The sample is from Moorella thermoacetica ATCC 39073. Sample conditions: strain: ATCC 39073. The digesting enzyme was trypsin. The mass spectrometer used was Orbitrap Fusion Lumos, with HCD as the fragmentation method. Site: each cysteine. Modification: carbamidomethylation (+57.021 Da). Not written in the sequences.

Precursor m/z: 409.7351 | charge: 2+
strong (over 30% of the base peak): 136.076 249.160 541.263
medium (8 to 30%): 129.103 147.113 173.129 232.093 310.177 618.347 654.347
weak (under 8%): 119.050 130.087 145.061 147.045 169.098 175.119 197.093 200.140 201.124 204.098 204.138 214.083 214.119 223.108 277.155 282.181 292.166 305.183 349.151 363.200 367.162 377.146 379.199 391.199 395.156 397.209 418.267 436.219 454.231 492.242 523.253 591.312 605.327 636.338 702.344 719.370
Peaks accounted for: 147.113 y1 | 305.183 y3 | 418.267 y4 | 618.347 y6 | 201.124 b2 | 129.103 y1-18 | 130.087 y1-17 | 654.347 b7-18 | 173.129 a2
Assignment: TVAELGTK 90%
PTMs: none
Calculated mass: 817.4545 Da
Precursor mass error: +1.4 ppm
Bonds covered: 4 of 7
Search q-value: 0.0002
Neutral mass: 817.456 Da